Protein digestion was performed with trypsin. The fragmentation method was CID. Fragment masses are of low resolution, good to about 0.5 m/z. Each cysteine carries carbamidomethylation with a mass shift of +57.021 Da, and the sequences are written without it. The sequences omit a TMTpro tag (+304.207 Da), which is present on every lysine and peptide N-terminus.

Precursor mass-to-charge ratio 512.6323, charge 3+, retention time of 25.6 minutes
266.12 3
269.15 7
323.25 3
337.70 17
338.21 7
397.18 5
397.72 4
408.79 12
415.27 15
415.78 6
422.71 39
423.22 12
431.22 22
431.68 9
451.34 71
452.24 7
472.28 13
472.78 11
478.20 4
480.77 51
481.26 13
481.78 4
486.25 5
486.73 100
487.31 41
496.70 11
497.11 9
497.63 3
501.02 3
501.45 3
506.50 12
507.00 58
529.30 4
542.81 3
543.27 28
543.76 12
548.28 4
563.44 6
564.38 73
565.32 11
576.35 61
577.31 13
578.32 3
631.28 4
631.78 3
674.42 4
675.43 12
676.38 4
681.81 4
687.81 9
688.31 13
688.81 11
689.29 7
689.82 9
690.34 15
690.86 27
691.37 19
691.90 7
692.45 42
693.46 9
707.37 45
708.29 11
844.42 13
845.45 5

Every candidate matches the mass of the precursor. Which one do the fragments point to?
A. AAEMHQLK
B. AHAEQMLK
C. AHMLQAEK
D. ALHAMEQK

A (AAEMHQLK).

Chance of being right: 99%
Peaks accounted for: y1+ at 451.34 | y2+ at 564.38 | y3+ at 692.45 | y4++ at 415.27 | y5++ at 480.77 | b3+ at 576.35 | b4+ at 707.37 | b5+ at 844.42 | b5++ at 422.71 | b6++ at 486.73 | b7++ at 543.27 | y3-H2O+ at 674.42 | y3-NH3+ at 675.43 | a3+ at 548.28 | precursor-H2O+++ at 507.00 | y1+ iso1 at 452.24 | y2+ iso1 at 565.32 | b3+ iso1 at 577.31 | y3-NH3+ iso1 at 676.38 | y3+ iso1 at 693.46 | b4+ iso1 at 708.29 | b5+ iso1 at 845.45